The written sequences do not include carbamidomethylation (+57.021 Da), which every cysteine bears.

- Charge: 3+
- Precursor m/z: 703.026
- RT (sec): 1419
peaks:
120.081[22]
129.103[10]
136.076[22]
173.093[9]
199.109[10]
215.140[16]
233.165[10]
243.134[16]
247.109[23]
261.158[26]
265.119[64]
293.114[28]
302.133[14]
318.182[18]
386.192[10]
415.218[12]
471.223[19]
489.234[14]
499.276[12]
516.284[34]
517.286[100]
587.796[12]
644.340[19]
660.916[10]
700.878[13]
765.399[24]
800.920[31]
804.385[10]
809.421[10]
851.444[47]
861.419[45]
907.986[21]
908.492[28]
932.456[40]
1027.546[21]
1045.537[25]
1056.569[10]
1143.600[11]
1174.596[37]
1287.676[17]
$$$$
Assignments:
261.158: y2
804.385: y7
861.419: y8
932.456: y9
1045.537: y10
1174.596: y11
587.796: y11(2+)
1287.676: y12
644.340: y12(2+)
700.878: y13(2+)
765.399: y14(2+)
800.920: y15(2+)
851.444: y16(2+)
907.986: y17(2+)
293.114: b2
129.103: y1-H2O
1027.546: y10-H2O
489.234: b4-H2O
265.119: a2
173.093: internal TA
215.140: internal LT
243.134: internal EI
302.133: internal TAE
415.218: internal LTAE
136.076: Imm-Y
908.492: y17(2+) iso1
Assignment: EYLTAEILELAGNASRDNK [99%]
Modified residues: none
Theoretical neutral mass: 2106.0593 Da
Matched intensity: 67%
Bonds covered: 12 of 18
Source protein: Histone H2A type 1-A (H2AC1, Q96QV6)
Measured neutral mass: 2106.056 Da
Specificity: one end was not made by the enzyme

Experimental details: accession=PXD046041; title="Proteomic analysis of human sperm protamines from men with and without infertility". Sample organism: Homo sapiens. The study assesses protamine isoforms and post-translational modifications in human sperm to find how they differ in infertile men with reduced sperm motility or low sperm count. Sperm from fertile normozoospermic men, infertile asthenozoospermic men and infertile oligoasthenoteratozoospermic men were analysed by top-down and bottom-up LC-MS. These bottom-up runs digest gel-isolated protamine bands with trypsin, chymotrypsin or elastase. Hypotonic sperm lysis, reduction/alkylation, HCl acid extraction and TCA precipitation of protamines; SDS-PAGE protamine 1/2 bands digested with trypsin, chymotrypsin or elastase; nanoLC C18 30 min gradient, Orbitrap Fusion Lumos data-dependent MS/MS. The sample: material: sperm; extract: acid-extracted protamines, gel bands of protamine 1 and 2. The protease here was trypsin. Instrument used: Orbitrap Fusion Lumos.